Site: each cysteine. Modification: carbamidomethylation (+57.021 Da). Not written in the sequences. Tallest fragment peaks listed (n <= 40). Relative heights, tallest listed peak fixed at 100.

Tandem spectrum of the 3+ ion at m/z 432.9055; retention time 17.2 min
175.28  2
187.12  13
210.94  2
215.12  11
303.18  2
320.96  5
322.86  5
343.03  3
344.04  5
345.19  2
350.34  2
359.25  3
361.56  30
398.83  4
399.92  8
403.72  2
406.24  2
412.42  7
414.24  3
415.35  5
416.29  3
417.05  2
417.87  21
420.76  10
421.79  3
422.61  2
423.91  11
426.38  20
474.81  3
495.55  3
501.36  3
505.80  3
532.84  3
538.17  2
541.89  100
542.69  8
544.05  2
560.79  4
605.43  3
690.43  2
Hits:
1. TLPNKAQSQGPR | probable, 85%
PTMs: none
Molecular formula: C54H93N19O18
Theoretical neutral mass: 1295.6946 Da
Error: +0.1 ppm
Bonds covered: 4 of 11
Neutral mass: 1295.695 Da
Order taken from the database: T1-L2, P3-N4, K5-S8, Q9-P11
Labelled peaks:
175.28,y1
187.12,a2
215.12,b2
361.56,y10^3
420.76,b8^2
426.38,b4
541.89,y10^2

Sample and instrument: Sample organism: Mus musculus. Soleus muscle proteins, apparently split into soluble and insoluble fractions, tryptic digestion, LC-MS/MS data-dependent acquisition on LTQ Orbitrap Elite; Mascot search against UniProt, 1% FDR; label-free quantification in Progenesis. Sample details: strain: C57BL/6J; material: soleus muscle; treatment: hypergravity. Digestion enzyme: trypsin. Instrument = LTQ Orbitrap Elite. The fragment scans are low resolution (about ±0.5 m/z).